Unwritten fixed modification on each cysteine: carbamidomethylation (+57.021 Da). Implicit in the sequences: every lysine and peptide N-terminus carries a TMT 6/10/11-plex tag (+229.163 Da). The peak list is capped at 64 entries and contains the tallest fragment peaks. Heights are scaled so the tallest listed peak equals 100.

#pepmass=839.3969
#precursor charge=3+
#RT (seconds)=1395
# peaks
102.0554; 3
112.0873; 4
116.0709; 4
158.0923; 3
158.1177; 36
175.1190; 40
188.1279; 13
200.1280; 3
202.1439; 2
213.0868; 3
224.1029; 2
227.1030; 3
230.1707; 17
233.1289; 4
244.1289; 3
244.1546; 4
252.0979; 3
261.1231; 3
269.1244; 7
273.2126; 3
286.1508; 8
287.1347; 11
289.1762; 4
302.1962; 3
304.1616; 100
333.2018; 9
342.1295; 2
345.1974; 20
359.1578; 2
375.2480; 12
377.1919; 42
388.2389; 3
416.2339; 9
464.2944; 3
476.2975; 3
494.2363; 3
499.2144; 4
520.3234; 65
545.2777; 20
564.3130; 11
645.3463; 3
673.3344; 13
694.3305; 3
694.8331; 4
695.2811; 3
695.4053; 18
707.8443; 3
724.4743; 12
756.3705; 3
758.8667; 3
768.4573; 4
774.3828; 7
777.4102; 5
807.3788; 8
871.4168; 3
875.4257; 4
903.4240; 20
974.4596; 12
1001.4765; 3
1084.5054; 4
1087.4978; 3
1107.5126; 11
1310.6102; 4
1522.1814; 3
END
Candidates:
1) DAEQTEPEQREPTPYPDER	0.99
Formula: C103[13C]4H163N28[15N]O41
Theoretical neutral mass: 2515.1666 Da
Precursor neutral mass: 2515.169 Da
Residues whose order the peaks leave open: P7-E8, Q9-E11, P12-D17
Fragment ions: 304.1616 y2; 175.1190 y1; 903.4240 b6; 345.1974 b1; 545.2777 b3; 230.1707 tag ion; 673.3344 b4; 974.4596 y8; 287.1347 y2-NH3; 416.2339 b2; 807.3788 y13^2; 286.1508 y2-H2O; 774.3828 b5; 694.8331 y11^2 M+1; 875.4257 a6; 233.1289 int(PY-CO); 112.0873 immonium R-NH3; 499.2144 y4-NH3; 227.1030 int(EP); 158.0923 y1-NH3; 261.1231 int(PY); 756.3705 b5-H2O; 694.3305 y11^2; 388.2389 a2; 102.0554 immonium E; 213.0868 int(PD); 359.1578 int(EQT); 342.1295 int(PDE)

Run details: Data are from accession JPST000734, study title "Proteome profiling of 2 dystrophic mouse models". Source organism: Mus musculus. The sample: strain: C57BL/6 background; material: tibialis anterior muscle; health: mixed: healthy and Duchenne muscular dystrophy models; time: 80 weeks of age; multiplexed genotypes: wild type, mdx, mdx52 (3 mice each); fraction: IEF fraction 14. enzyme=trypsin. Instrument: Q Exactive (fragmentation by HCD).